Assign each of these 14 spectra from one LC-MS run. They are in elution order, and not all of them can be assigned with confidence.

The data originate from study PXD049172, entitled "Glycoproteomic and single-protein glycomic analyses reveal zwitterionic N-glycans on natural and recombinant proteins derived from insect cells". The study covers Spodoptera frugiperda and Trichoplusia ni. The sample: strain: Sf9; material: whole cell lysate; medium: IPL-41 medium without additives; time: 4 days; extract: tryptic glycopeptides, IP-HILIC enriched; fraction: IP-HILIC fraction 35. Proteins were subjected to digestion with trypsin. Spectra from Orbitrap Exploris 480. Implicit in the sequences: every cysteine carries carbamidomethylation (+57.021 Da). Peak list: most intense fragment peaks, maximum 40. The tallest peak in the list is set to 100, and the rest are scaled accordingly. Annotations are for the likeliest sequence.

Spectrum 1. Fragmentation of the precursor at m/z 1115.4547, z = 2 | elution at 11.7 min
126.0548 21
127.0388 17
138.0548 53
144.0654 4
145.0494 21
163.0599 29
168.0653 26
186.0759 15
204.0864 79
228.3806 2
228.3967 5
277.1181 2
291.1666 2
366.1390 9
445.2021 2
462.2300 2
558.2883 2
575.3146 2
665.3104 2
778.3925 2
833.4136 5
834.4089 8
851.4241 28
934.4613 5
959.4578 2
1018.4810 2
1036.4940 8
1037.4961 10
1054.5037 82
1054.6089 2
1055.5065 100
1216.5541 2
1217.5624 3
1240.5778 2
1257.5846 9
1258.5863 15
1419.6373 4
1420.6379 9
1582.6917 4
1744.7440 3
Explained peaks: Y1 iso1 at 1055.51, Y1 at 1054.50, ox HexNAc at 204.09, ox HexNAc fragment at 138.05, Y0 at 851.42, ox HexNAc-2H2O at 168.07, ox HexNAc-H2O at 186.08, ox HexHexNAc at 366.14, Y2 at 1257.58, Y3 at 1419.64, ox HexNAc fragment at 144.07, y5 at 462.23, y5-17 at 445.20, b2 at 277.12, y6-17 at 558.29, y6 at 575.31, y3 at 291.17
Top candidate: EFLGN[Glycan:HexNAc2Hex6]GSK 0.90
Explained intensity: 70%
Stretches of unproven order: E1-F2, G4-N5, G6-K8

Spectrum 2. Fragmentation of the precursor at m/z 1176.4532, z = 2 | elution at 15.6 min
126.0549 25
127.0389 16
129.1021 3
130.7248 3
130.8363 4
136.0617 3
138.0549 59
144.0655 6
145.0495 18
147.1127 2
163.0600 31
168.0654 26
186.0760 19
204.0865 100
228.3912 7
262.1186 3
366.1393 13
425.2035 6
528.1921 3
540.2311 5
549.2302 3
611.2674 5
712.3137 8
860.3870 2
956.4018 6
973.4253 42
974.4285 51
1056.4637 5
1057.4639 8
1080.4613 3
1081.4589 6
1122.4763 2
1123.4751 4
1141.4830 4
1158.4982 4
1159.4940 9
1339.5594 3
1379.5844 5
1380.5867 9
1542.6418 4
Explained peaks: ox HexNAc at 204.09, ox HexNAc fragment at 138.05, Y0 iso1 at 974.43, Y0 at 973.43, ox HexNAc-2H2O at 168.07, ox HexNAc-H2O at 186.08, ox HexHexNAc at 366.14, y6 at 712.31, ox HexNAc fragment at 144.07, y3 at 425.20, y4 at 540.23, y5 at 611.27, Y2 at 1379.58, y1-18 at 129.10, b2 at 262.12, b5 at 549.23, ox Hex2HexNAc at 528.19, y1 at 147.11
Top candidate: N[Glycan:HexNAc2Hex6]FTADYDK 0.90
Explained intensity: 67%
Stretches of unproven order: N1-F2, Y6-D7

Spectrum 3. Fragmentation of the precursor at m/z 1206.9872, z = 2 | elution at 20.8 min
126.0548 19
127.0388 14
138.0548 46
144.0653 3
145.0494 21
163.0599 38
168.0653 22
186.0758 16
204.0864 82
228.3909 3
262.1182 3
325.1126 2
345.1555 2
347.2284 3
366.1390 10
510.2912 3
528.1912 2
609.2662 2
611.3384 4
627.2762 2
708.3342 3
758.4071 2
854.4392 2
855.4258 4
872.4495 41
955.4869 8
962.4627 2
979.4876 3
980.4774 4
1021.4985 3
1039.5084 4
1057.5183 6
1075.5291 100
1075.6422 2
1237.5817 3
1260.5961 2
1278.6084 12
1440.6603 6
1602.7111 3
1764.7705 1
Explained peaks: Y1 at 1075.53, ox HexNAc at 204.09, ox HexNAc fragment at 138.05, Y0 at 872.45, ox HexNAc-2H2O at 168.07, ox HexNAc-H2O at 186.08, Y2 at 1278.61, ox HexHexNAc at 366.14, Y3 at 1440.66, y5 at 611.34, y4 at 510.29, y3 at 347.23, ox HexNAc fragment at 144.07, b6-18 at 708.33, Y4 at 1602.71, b2 at 262.12, b5-18 at 609.27, ox Hex2HexNAc at 528.19, y6 at 758.41, b3-18 at 345.16, b5 at 627.28, Y5 at 1764.77
Top candidate: N[Glycan:HexNAc2Hex7]FTYTVK 0.90
Explained intensity: 73%
Stretches of unproven order: V6-K7

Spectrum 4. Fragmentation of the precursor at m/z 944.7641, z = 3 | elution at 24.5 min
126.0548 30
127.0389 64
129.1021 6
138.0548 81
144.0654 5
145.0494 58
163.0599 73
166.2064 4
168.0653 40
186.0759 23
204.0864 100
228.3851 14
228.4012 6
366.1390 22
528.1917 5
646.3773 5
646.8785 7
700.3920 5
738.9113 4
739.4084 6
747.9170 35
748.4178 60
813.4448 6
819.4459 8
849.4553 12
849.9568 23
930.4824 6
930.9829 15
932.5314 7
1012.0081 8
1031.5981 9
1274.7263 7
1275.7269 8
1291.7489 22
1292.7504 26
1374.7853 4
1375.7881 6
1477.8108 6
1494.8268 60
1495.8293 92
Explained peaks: ox HexNAc at 204.09, Y1 iso1 at 1495.83, ox HexNAc fragment at 138.05, Y1 at 1494.83, Y1^2 iso1 at 748.42, ox HexNAc-2H2O at 168.07, Y1^2 at 747.92, Y0 iso1 at 1292.75, Y2^2 iso1 at 849.96, ox HexNAc-H2O at 186.08, Y0 at 1291.75, ox HexHexNAc at 366.14, Y2^2 at 849.46, b10 at 1031.60, b8 at 819.45, Y0^2 iso1 at 646.88, b9 at 932.53, y1-18 at 129.10, Y3^2 at 930.48, ox Hex2HexNAc at 528.19, ox HexNAc fragment at 144.07, Y0^2 at 646.38
Top candidate: INGQIGVHIVN[Glycan:HexNAc2Hex7]K 0.90
Explained intensity: 67%
Stretches of unproven order: I1-H8, N11-K12

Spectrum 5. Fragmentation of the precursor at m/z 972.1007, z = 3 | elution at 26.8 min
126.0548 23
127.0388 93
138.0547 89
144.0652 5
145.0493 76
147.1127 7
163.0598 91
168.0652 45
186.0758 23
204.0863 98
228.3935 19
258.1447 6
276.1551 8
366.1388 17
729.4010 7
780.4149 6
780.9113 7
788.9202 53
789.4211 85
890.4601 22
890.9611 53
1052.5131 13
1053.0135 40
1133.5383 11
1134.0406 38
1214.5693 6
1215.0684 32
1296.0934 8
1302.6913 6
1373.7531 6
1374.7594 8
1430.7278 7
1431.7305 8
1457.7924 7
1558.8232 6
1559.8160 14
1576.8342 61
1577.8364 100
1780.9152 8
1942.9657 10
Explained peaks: Y1 iso1 at 1577.84, ox HexNAc at 204.09, ox HexNAc fragment at 138.05, Y1^2 iso1 at 789.42, Y1 at 1576.83, Y1^2 at 788.92, ox HexNAc-2H2O at 168.07, ox HexNAc-H2O at 186.08, Y2^2 at 890.46, ox HexHexNAc at 366.14, Y4^2 at 1052.51, Y5^2 at 1133.54, Y0 iso1 at 1374.76, y2 at 276.16, y1 at 147.11, Y0 at 1373.75, y2-18 at 258.14, ox HexNAc fragment at 144.07
Top candidate: QRIQN[Glycan:HexNAc2Hex7]LTMIEK 0.90
Explained intensity: 54%
Stretches of unproven order: Q1-I9

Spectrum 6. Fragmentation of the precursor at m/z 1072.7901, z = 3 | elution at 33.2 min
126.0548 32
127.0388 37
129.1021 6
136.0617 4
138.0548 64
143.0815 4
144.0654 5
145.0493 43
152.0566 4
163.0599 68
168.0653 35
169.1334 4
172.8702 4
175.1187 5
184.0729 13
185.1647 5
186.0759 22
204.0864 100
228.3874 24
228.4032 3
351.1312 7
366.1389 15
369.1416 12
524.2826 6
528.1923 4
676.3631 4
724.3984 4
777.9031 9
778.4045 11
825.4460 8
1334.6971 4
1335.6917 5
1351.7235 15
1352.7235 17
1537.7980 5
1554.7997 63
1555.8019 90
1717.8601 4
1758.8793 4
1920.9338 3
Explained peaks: ox HexNAc at 204.09, Y1 iso1 at 1555.80, ox HexNAc fragment at 138.05, Y1 at 1554.80, ox HexNAc-2H2O at 168.07, ox HexNAc-H2O at 186.08, Y0 iso1 at 1352.72, Y0 at 1351.72, ox HexHexNAc at 366.14, Y1^2 iso1 at 778.40, Y1^2 at 777.90, y7 at 825.45, y4 at 524.28, ox HexNAc fragment at 144.07, a2 at 185.16, y1 at 175.12, ox Hex2HexNAc at 528.19, y6 at 724.40, Y0^2 at 676.36
Top candidate: LVEN[Glycan:HexNAc2Hex9]ATSLSYVR 0.90
Explained intensity: 62%
Stretches of unproven order: L1-A5, S7-L8, S9-V11

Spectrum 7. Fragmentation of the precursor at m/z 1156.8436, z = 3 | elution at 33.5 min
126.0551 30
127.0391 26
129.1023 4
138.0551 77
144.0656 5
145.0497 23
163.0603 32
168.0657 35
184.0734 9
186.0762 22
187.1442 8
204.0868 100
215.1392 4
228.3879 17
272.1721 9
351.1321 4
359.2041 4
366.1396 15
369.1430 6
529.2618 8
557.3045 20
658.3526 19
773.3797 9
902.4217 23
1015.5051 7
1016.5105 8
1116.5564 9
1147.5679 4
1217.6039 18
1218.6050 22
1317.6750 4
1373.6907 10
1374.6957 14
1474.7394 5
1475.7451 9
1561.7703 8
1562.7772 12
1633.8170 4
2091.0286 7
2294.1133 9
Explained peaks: none made
Top candidate: unidentified

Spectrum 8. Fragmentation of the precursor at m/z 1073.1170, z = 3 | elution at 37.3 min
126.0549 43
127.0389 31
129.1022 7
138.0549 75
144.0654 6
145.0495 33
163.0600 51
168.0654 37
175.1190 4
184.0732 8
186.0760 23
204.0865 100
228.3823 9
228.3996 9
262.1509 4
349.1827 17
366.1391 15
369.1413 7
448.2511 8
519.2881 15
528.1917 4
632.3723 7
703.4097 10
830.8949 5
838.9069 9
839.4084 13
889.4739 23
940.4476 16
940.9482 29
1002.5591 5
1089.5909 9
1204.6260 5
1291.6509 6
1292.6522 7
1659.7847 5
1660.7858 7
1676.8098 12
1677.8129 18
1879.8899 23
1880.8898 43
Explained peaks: ox HexNAc at 204.09, ox HexNAc fragment at 138.05, Y1 iso1 at 1880.89, ox HexNAc-2H2O at 168.07, Y1^2 iso1 at 940.95, ox HexNAc-H2O at 186.08, y9 at 889.47, Y1 at 1879.89, Y0 iso1 at 1677.81, y3 at 349.18, Y1^2 at 940.45, ox HexHexNAc at 366.14, y5 at 519.29, Y0^2 iso1 at 839.41, Y0 at 1676.81, y7 at 703.41, Y0^2 at 838.91, y11 at 1089.59, y4 at 448.25, a2 at 129.10, b4-17 at 369.14, y6 at 632.37, y13 iso1 at 1292.65, ox HexNAc fragment at 144.07, y13 at 1291.65, y10 at 1002.56, y12 at 1204.63, y1 at 175.12, y2 at 262.15, ox Hex2HexNAc at 528.19
Top candidate: VGN[Glycan:HexNAc2Hex7]DSDSLGEALAVSSR 0.90
Explained intensity: 73%
Stretches of unproven order: V1-D4, G9-E10

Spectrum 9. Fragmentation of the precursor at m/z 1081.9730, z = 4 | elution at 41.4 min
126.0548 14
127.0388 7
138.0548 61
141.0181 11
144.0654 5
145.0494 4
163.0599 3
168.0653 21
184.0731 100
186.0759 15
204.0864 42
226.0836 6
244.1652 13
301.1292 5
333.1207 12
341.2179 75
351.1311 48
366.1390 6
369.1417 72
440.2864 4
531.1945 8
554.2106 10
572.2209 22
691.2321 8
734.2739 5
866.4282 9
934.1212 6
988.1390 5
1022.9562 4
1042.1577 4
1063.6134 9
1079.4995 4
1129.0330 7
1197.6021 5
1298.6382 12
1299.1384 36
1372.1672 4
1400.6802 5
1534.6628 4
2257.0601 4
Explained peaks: none made
Top candidate: unidentified

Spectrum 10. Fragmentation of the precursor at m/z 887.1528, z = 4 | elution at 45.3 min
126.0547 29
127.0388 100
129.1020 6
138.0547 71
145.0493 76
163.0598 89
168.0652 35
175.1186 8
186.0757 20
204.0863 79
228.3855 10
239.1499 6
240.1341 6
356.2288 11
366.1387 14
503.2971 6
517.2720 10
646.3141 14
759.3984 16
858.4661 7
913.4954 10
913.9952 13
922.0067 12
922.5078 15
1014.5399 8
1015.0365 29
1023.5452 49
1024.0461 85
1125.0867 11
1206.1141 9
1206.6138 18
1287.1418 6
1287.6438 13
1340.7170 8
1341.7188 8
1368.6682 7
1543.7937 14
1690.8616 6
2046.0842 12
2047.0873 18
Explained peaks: Y1^2 iso1 at 1024.05, ox HexNAc at 204.09, ox HexNAc fragment at 138.05, Y1^2 at 1023.55, ox HexNAc-2H2O at 168.07, ox HexNAc-H2O at 186.08, Y3^2 iso1 at 1206.61, Y1 iso1 at 2047.09, y6 at 759.40, Y0^2 iso1 at 922.51, ox HexHexNAc at 366.14, y5 at 646.31, Y4^2 iso1 at 1287.64, Y1 at 2046.08, Y0^2 at 922.01, b3 at 356.23, Y2^2 at 1125.09, y4 at 517.27, Y3^2 at 1206.11, y12 iso1 at 1341.72, y12 at 1340.72, y1 at 175.12, y7 at 858.47, b4 at 503.30, b2-17 at 240.13, Y4^2 at 1287.14, b2-18 at 239.15
Top candidate: QKVFPN[Glycan:HexNAc2Hex8]GTLVIENVER 0.90
Explained intensity: 59%
Stretches of unproven order: Q1-V3, P5-L9, N13-E15

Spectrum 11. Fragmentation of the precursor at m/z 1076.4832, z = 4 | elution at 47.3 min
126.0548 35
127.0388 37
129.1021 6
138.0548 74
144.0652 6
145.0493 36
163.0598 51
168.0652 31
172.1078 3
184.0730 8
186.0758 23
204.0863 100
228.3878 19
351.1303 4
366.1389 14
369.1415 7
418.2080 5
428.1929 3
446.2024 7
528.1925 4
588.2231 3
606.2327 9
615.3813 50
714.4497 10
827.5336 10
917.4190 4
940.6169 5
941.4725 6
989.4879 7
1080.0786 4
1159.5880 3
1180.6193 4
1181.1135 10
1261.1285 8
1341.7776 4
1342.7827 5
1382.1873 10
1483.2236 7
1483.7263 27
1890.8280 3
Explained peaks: none made
Top candidate: none found

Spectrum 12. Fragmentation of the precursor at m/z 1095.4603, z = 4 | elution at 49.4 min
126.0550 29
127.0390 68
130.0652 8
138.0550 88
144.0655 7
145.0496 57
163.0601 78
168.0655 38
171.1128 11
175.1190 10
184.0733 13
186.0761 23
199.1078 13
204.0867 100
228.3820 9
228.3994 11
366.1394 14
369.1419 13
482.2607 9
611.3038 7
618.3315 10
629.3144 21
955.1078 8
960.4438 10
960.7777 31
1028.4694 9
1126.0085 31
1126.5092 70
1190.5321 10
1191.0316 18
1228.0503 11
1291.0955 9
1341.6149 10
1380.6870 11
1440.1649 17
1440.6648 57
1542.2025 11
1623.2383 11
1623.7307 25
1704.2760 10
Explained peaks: none made
Top candidate: no confident match

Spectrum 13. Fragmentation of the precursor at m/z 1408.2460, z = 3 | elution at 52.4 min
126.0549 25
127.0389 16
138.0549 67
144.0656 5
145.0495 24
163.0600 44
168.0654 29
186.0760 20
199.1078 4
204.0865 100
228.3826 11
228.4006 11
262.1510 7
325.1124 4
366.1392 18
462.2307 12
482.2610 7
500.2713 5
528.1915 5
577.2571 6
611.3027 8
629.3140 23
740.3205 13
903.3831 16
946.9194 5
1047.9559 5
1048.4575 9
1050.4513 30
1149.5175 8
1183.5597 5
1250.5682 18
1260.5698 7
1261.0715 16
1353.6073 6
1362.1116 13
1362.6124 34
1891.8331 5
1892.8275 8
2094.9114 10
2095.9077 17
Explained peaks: ox HexNAc at 204.09, ox HexNAc fragment at 138.05, Y1^2 iso1 at 1362.61, y8 at 1050.45, ox HexNAc-2H2O at 168.07, b6 at 629.31, ox HexNAc-H2O at 186.08, y10 at 1250.57, ox HexHexNAc at 366.14, y7 at 903.38, Y0^2 iso1 at 1261.07, Y1^2 at 1362.11, y6 at 740.32, y4 at 462.23, y9 at 1149.52, y16 iso1 at 1892.83, b6-18 at 611.30, y2 at 262.15, b5-18 at 482.26, Y0^2 at 1260.57, y5 at 577.26, b13-18 at 1353.61, ox HexNAc fragment at 144.07, ox Hex2HexNAc at 528.19, y16 at 1891.83, b5 at 500.27, b2 at 199.11
Top candidate: TPTSLEPCGNN[Glycan:HexNAc2Hex8]VTVFYYDAESR 0.90
Explained intensity: 72%
Stretches of unproven order: T1-P2, T3-L5, P7-V12, A19-E20, S21-R22

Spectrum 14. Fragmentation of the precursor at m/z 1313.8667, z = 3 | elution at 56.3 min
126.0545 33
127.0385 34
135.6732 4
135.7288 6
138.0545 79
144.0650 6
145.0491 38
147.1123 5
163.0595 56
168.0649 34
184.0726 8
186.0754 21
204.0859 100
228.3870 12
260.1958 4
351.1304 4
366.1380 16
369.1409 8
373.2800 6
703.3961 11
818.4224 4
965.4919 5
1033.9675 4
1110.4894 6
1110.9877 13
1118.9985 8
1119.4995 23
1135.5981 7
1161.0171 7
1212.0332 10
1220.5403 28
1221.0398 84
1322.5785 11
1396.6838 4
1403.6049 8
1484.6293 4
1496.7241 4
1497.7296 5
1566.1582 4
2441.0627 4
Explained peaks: ox HexNAc at 204.09, ox HexNAc fragment at 138.05, ox HexNAc-2H2O at 168.06, Y1^2 at 1220.54, ox HexNAc-H2O at 186.08, ox HexHexNAc at 366.14, y6 at 703.40, Y0^2 at 1119.00, y10 at 1135.60, y3 at 373.28, ox HexNAc fragment at 144.07, y13 iso1 at 1497.73, y8 at 965.49, y1 at 147.11, y2 at 260.20, y7 at 818.42, y13 at 1496.72
Top candidate: GN[Glycan:HexNAc2Hex8]GTNCHTMEGLFDSQDLLK 0.90
Explained intensity: 47%
Stretches of unproven order: G1-H7, T8-E10, G11-L12, S15-D17